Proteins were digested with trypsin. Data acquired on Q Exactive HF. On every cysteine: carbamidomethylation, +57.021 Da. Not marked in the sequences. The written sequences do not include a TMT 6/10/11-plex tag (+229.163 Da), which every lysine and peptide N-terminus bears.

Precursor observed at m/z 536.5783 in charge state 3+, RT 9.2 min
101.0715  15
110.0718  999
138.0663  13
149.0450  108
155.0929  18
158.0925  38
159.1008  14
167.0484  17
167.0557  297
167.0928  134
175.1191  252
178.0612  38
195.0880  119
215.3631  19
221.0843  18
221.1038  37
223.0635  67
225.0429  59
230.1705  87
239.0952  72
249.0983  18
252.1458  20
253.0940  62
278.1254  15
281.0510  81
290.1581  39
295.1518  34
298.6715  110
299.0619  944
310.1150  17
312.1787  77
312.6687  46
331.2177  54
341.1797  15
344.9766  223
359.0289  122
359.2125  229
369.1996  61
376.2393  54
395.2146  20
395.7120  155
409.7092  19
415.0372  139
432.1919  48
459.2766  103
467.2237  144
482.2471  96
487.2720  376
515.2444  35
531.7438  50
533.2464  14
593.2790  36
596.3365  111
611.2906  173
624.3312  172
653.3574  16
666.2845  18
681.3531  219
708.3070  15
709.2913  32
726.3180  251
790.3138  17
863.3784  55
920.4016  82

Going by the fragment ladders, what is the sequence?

Charge 3+ and m/z 536.5783 put the neutral mass of the precursor at 1606.713 Da.

Take water plus a proton (19.018) as the start and read the y series from the C-terminus:
y1 175.1191: +156.1013 = R
y2 312.1787: +137.0596 = H
y 790.3138: +478.1351 = a stretch that the mass alone does not identify
Difference between MH+ and the last y ion: 817.41 = a stretch that the mass alone does not identify

Beginning at a proton (1.007), read the b ions from the N-terminus:
b1 359.2125: +358.2052 = E with the terminal +229.16
b2 487.2720: +128.0595 = Q
b3 624.3312: +137.0592 = H
b4 681.3531: +57.0219 = G

The complement of y 790.3138 lies 137.06 from b 681.3531: H

Result: EQHGH{478.1351}HR, incomplete where a mass is shown.

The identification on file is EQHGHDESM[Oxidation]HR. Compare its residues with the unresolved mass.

DESM[Oxidation] accounts for the 478.1351 gap (calc. 478.137).
The whole peptide comes to 1606.711 Da, against 1606.713 measured.

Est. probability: 0.99
Assignments: 175.1191 = y1, 312.1787 = y2, 790.3138 = y6, 359.2125 = b1, 487.2720 = b2, 624.3312 = b3, 312.6687 = b3²⁺, 681.3531 = b4, 341.1797 = b4²⁺, 409.7092 = b5²⁺, 467.2237 = b6²⁺, 531.7438 = b7²⁺, 158.0925 = y1-NH3, 295.1518 = y2-NH3, 395.2146 = y3-CH4SO, 482.2471 = y4-CH4SO, 611.2906 = y5-CH4SO, 726.3180 = y6-CH4SO, 863.3784 = y7-CH4SO, 920.4016 = y8-CH4SO, 708.3070 = b10-H2O²⁺, 331.2177 = a1, 459.2766 = a2, 596.3365 = a3, 653.3574 = a4, 515.2444 = precursor-CH4SO³⁺, 167.0928 = int. HG-CO, 195.0880 = int. HG, 253.0940 = int. HD, 310.1150 = int. GHD, 101.0715 = Imm-Q, 110.0718 = Imm-H, 230.1705 = whole tag